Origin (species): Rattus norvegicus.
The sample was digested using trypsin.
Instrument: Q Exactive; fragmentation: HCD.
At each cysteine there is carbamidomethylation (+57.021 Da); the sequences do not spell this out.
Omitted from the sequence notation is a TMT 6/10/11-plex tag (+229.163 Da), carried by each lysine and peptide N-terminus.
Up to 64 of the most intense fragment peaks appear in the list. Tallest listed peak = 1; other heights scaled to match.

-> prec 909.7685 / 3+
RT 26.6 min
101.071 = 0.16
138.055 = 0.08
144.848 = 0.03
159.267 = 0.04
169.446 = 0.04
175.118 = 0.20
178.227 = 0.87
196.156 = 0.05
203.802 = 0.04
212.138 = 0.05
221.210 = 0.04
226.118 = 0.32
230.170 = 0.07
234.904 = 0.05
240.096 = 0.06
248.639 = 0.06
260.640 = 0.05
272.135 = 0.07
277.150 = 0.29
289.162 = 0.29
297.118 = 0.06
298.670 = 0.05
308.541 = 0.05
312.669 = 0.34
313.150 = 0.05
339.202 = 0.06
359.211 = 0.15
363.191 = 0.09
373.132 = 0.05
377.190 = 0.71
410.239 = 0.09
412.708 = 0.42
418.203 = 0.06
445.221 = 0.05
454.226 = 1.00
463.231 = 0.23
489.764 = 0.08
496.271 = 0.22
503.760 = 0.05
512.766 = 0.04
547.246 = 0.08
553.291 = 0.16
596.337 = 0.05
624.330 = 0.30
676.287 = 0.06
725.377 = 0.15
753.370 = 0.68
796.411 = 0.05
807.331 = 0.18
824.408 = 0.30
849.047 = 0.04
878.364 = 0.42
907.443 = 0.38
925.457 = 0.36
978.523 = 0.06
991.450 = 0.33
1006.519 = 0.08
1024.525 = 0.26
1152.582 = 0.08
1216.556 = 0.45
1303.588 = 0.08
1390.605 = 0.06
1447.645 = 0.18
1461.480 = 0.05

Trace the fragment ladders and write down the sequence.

Since the precursor at m/z 909.7685 has charge 3+, its neutral mass is 2726.284 Da.

y ions, from the C-terminus, starting at water plus a proton (19.018):
y1 175.118: +156.100 = R
y2 289.162: +114.044 = N
y3 418.203: +129.041 = E
y4 547.246: +129.043 = E
y5 676.287: +129.041 = E
y6 807.331: +131.044 = M
y7 878.364: +71.033 = A
y8 991.450: +113.086 = L/I
y10 1216.556: +225.106 = a gap (could be P + Q, in either order)
y11 1303.588: +87.032 = S
y13 1447.645: +144.057 = a gap (could be G + S, in either order)
What is left from the last y ion to MH+: 1279.65 = a gap of unknown composition

b series read N-terminus first; origin at a proton (1.007):
b1 359.211: +358.204 = E with the terminal +229.16
b2 496.271: +137.060 = H
b3 553.291: +57.020 = G
b4 624.330: +71.039 = A
b5 753.370: +129.040 = E
b6 824.408: +71.038 = A
b7 925.457: +101.049 = T
b8 1024.525: +99.068 = V
b9 1152.582: +128.057 = Q

Across the two ladders, b 1152.582 to the complement of y 1447.645: 128.07 = Q

So far the sequence reads EHGAEATVQQ[144.057 Da]S[225.106 Da]LAMEEENR, with masses in place of the unread parts. Mass does not tell L from I, so L stands for either.

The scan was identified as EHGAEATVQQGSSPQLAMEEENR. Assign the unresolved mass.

- GS: calculated 144.053, observed 144.057
- PQ: calculated 225.111, observed 225.106
Whole peptide: calculated 2726.277 Da, measured 2726.284.

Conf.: secure
Peak assignments:
101.071 → imm(Q)
175.118 → y1
226.118 → internal PQ
230.170 → tag ion
248.639 → b2^2
272.135 → y2-NH3
277.150 → b3^2
289.162 → y2
312.669 → b4^2
313.150 → internal SPQ
339.202 → internal PQL
359.211 → b1
373.132 → internal EEN
377.190 → b5^2
410.239 → internal PQLA
412.708 → b6^2
418.203 → y3
454.226 → b7-H2O^2
463.231 → b7^2
496.271 → b2
503.760 → b8-H2O^2
512.766 → b8^2
547.246 → y4
553.291 → b3
596.337 → a4
624.330 → b4
676.287 → y5
725.377 → a5
753.370 → b5
796.411 → a6
807.331 → y6
824.408 → b6
878.364 → y7
907.443 → b7-H2O
925.457 → b7
991.450 → y8
1006.519 → b8-H2O
1024.525 → b8
1152.582 → b9
1216.556 → y10
1303.588 → y11
1447.645 → y13